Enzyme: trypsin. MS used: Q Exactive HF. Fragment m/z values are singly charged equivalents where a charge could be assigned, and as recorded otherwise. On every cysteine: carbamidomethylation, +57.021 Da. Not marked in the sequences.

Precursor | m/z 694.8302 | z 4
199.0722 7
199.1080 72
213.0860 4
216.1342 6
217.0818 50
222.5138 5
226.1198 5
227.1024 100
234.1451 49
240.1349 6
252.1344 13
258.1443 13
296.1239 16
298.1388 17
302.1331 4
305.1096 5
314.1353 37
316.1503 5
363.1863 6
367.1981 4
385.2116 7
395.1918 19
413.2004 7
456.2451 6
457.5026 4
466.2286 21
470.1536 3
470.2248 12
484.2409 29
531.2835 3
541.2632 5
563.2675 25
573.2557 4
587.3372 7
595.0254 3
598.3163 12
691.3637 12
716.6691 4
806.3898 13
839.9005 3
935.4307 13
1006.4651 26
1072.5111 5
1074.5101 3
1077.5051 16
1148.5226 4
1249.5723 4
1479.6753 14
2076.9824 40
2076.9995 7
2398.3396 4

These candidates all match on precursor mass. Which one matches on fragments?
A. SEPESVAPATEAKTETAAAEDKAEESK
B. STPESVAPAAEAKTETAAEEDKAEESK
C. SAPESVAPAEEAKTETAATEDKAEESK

Candidate A: SEPESVAPATEAKTETAAAEDKAEESK. Count of matched b and y ions: 17 for A, 6 for B and 7 for C.

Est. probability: 99%
What each peak is: 227.1024 is int EP, 199.1080 is int EP-CO, 217.0818 is b2, 234.1451 is y2, 314.1353 is b3, 484.2409 is int PESVA, 1006.4651 is y9, 563.2675 is y5, 395.1918 is y7-NH3^2, 298.1388 is int ESV-H2O, 1077.5051 is y10, 296.1239 is b3-H2O, 1479.6753 is y14, 935.4307 is y8, 258.1443 is int SVA, 806.3898 is y7, 691.3637 is y6, 470.2248 is int PATEA, 598.3163 is int PATEAK, 413.2004 is int PESV, 2076.9995 is y20, 199.0722 is b2-H2O, 240.1349 is int APA, 216.1342 is y2-H2O, 363.1863 is y3, 316.1503 is int ESV, 1249.5723 is y12, 302.1331 is int ATE, 1148.5226 is y11, 716.6691 is y21^3, 1074.5101 is y21^2, 839.9005 is y16^2